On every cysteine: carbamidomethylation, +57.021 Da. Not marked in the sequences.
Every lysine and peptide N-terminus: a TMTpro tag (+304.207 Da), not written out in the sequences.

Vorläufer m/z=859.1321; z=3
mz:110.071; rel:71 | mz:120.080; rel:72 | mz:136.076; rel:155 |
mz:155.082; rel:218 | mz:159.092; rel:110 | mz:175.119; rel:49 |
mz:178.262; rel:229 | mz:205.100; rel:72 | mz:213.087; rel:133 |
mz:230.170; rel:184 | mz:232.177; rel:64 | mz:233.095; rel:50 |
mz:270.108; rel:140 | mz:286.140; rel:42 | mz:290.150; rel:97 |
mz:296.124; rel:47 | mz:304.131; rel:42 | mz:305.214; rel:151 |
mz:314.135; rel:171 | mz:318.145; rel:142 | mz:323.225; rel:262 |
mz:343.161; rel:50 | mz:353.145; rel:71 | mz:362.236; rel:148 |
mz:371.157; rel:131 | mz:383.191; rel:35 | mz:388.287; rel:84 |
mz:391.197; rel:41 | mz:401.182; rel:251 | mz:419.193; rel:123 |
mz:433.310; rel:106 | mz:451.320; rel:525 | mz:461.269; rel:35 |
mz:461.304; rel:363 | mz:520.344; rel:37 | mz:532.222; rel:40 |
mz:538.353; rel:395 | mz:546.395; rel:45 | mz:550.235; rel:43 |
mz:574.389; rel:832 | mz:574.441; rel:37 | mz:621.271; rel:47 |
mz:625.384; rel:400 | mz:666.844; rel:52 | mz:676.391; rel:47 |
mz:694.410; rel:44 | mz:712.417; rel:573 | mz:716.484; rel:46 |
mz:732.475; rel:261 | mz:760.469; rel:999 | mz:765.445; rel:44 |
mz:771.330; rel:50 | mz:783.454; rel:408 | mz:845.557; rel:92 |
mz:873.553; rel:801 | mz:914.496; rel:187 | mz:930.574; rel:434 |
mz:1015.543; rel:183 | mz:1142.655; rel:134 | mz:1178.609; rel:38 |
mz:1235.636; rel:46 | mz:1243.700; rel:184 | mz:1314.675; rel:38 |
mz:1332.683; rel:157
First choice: GVLWIGPDTPGYTMASSSK
Assignment confidence: almost certain
Modified residues: only the fixed ones; Monoisotopic mass: 2574.3649 Da; Intensity explained: 84%; Cleavages seen: 17 of 18; Order not fixed by the main ion series: P7-D8
Assignments:
* 451.32 = y1
* 538.35 = y2
* 625.38 = y3
* 712.42 = y4
* 783.45 = y5
* 914.50 = y6
* 1015.54 = y7
* 1178.61 = y8
* 1235.64 = y9
* 1332.68 = y10
* 666.84 = y10++
* 362.24 = b1
* 461.30 = b2
* 574.39 = b3
* 760.47 = b4
* 873.55 = b5
* 930.57 = b6
* 1142.66 = b8
* 1243.70 = b9
* 520.34 = y2-H2O
* 694.41 = y4-H2O
* 765.45 = y5-H2O
* 1314.68 = y10-H2O
* 433.31 = a2
* 546.40 = a3
* 732.48 = a4
* 845.56 = a5
* 155.08 = internal-GP
* 205.10 = internal-TM-CO
* 213.09 = internal-PD
* 233.10 = internal-TM
* 270.11 = internal-GPD
* 296.12 = internal-PDT-H2O
* 304.13 = internal-TMA
* 314.14 = internal-PDT
* 318.15 = internal-PGY
* 371.16 = internal-GPDT
* 383.19 = internal-IGPD
* 419.19 = internal-TPGY
* 550.24 = internal-PGYTM
* 621.27 = internal-PGYTMA
* 136.08 = immonium Y
* 159.09 = immonium W
* 305.21 = intact tag

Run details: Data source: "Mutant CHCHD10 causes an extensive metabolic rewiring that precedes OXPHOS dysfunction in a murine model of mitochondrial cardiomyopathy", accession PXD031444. Origin (species): Mus musculus. Conditions of this sample: material: heart. Enzyme: trypsin. MS2 spectra: HCD, acquired on Orbitrap Fusion Lumos.